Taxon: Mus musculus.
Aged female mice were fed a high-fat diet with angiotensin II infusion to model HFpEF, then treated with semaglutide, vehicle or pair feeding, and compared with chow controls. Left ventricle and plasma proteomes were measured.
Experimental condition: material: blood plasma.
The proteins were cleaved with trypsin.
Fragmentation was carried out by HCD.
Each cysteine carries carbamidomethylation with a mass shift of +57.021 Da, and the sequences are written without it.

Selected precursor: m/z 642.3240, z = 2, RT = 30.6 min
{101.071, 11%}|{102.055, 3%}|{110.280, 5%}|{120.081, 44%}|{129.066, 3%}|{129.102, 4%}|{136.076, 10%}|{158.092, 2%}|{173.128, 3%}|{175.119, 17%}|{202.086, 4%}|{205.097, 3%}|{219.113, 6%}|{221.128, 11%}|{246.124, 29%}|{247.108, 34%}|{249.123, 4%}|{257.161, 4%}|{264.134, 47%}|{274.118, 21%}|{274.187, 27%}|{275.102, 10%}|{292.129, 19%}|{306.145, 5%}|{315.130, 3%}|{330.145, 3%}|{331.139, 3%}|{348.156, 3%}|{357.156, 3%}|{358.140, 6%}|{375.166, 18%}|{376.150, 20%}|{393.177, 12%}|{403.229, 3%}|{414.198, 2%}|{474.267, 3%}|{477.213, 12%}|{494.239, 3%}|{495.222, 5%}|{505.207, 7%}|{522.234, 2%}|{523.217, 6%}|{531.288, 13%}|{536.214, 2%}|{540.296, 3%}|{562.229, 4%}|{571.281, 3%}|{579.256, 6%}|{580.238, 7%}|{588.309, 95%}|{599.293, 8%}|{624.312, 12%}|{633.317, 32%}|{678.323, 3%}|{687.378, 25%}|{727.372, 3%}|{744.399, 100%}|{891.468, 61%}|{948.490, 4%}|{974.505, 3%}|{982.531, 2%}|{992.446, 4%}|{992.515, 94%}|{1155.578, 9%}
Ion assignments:
- y1, 175.119
- y2, 274.187
- y3, 403.229
- y4, 474.267
- y5, 531.288
- y6, 588.309
- y7, 687.378
- y8, 744.399
- y9, 891.468
- y10, 992.515
- y11, 1155.578
- b2, 292.129
- b3, 393.177
- y1-NH3, 158.092
- y2-NH3, 257.161
- y6-NH3, 571.281
- y8-NH3, 727.372
- y10-H2O, 974.505
- b2-H2O, 274.118
- b2-NH3, 275.102
- b3-H2O, 375.166
- b3-NH3, 376.150
- b4-H2O, 522.234
- b4-NH3, 523.217
- b5-H2O, 579.256
- b5-NH3, 580.238
- b6-H2O, 678.323
- b10-H2O, 992.446
- a1, 101.071
- a2, 264.134
- prec-H2O++, 633.317
- internal GA, 129.066
- internal FG, 205.097
- internal TF-CO, 221.128
- internal TF, 249.123
- internal TFG, 306.145
- internal GGAE, 315.130
- Imm-E, 102.055
- Imm-F, 120.081
- Imm-Y, 136.076
Match: QYTFGVGGAEVR (0.99)
Modifications: none
Formula: C57H86N16O18
Theoretical neutral mass: 1282.6306 Da
Intensity explained: 82%
Bond coverage: 11 of 11
Protein's organism: Mus musculus